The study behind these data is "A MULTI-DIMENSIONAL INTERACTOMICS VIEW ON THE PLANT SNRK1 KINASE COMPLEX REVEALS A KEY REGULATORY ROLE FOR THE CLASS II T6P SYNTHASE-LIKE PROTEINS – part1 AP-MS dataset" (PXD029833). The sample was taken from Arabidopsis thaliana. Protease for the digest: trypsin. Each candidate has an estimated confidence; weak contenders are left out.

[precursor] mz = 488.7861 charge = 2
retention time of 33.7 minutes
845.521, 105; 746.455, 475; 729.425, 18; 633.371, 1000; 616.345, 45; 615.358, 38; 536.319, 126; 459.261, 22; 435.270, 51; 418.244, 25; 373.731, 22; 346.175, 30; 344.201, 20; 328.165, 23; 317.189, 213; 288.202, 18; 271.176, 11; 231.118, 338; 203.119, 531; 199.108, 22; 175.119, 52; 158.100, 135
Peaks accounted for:
| m/z | ion |
|---|---|
| 175.119 | y1 +R |
| 288.202 | y2 +L |
| 435.270 | y3 +F |
| 536.319 | y4 +T |
| 633.371 | y5 +P |
| 317.189 | y5++ |
| 746.455 | y6 +L |
| 373.731 | y6++ |
| 845.521 | y7 +V |
| 231.118 | b2 +MV |
| 344.201 | b3 +L |
| 271.176 | y2-NH3 |
| 418.244 | y3-NH3 |
| 615.358 | y5-H2O |
| 616.345 | y5-NH3 |
| 729.425 | y6-NH3 |
| 203.119 | a2 |
| 199.108 | internal-PT |
| 328.165 | internal-PTF-H2O |
| 346.175 | internal-PTF |
| 459.261 | internal-LPTF |
Putative peptide: MVLPTFLR (prob. 99%)
Modifications: none; Monoisotopic mass: 975.5576 Da; Cleavages seen: 7 of 7; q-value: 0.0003; Observed mass: 975.558 Da; Residues whose order the peaks leave open: none